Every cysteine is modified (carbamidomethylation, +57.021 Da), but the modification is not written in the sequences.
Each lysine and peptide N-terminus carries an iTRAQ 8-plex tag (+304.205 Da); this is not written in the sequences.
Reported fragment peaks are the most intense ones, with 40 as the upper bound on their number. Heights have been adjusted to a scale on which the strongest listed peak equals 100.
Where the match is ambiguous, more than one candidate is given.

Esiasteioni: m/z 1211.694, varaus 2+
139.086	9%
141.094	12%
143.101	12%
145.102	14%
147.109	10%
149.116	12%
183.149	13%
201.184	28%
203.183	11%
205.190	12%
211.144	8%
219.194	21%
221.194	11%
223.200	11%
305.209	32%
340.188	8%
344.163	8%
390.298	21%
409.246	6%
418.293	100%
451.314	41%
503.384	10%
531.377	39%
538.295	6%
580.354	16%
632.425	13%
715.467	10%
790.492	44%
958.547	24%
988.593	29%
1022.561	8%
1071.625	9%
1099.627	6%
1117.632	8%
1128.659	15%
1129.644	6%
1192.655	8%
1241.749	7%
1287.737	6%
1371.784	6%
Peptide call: ILTM[+15.9949]QDLGIEPTPIEK
How sure: 99%
Modified residues: oxidation on M4
Chemical formula: C94[13C]14H184N24[15N]2O33S
Protein match: NAD-dependent epimerase/dehydratase domain-containing protein (PHATRDRAFT_17671, B7FQ48)
Residues: 360-375
Species: Phaeodactylum tricornutum
Ion assignments:
internal PI-CO: 183.149
internal PI: 211.144
cleaved tag: 305.209
a1: 390.298
b1: 418.293
y1: 451.314
a2: 503.384
b2: 531.377
y2: 580.354
b3: 632.425
y4: 790.492
b6-CH4SO: 958.547
y6: 988.593
b7-CH4SO: 1071.625
y7-H2O: 1099.627
y7: 1117.632
b8: 1192.655
y9: 1287.737

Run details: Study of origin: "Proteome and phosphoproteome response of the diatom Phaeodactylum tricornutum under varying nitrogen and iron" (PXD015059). The sample was taken from Phaeodactylum tricornutum. Conditions of this sample: material: cells. The protease used was trypsin. Acquired on LTQ Orbitrap Velos.